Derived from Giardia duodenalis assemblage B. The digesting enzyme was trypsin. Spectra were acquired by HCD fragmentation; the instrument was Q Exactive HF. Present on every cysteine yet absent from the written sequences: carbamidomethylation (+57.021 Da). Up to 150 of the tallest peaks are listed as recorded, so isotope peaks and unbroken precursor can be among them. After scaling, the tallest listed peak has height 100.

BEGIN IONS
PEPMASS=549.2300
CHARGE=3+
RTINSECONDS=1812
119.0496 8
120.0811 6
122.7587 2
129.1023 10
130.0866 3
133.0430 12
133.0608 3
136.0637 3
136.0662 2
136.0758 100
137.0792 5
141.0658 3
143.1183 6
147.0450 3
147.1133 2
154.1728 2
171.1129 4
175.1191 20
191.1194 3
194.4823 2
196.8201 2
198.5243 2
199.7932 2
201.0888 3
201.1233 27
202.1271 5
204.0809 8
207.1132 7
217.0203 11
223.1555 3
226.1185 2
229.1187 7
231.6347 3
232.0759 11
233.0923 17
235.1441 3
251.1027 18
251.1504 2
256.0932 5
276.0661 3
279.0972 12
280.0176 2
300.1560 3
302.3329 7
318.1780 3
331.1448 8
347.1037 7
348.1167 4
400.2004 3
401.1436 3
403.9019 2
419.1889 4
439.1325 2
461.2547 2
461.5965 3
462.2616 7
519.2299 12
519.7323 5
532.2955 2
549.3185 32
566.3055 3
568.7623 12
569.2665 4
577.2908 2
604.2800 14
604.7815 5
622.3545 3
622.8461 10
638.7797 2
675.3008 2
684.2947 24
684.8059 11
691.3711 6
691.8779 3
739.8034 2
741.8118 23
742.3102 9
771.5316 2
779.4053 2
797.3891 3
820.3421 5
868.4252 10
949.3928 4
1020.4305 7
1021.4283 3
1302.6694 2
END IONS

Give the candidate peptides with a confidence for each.
YDCAVAEMEDMRR
Confidence: 99%
Competing matches: none

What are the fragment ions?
{"175.12": "y1+", "462.26": "y3+", "231.63": "y3++", "577.29": "y4+", "419.19": "y6++", "519.23": "y8++", "568.76": "y9++", "604.28": "y10++", "684.29": "y11++", "741.81": "y12++", "279.10": "b2+", "439.13": "b3+", "820.34": "y6-NH3+", "949.39": "y7-NH3+", "1020.43": "y8-NH3+", "675.30": "y11-H2O++", "251.10": "a2+", "143.12": "internal-AV-CO", "171.11": "internal-AV", "201.09": "internal-AE", "204.08": "internal-CA-CO", "232.08": "internal-CA", "276.07": "internal-DC", "300.16": "internal-VAE", "331.14": "internal-CAV", "347.10": "internal-DCA", "133.04": "Imm-C(cam)", "136.08": "Imm-Y", "137.08": "Imm-Y M+1", "519.73": "y8++ M+1", "569.27": "y9++ M+1", "604.78": "y10++ M+1", "742.31": "y12++ M+1", "1021.43": "y8-NH3+ M+1"}

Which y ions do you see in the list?
y1, y3, y4, y6, y8, y9, y10, y11 and y12.

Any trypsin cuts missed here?
Missed cleavage count: 1; located after R12.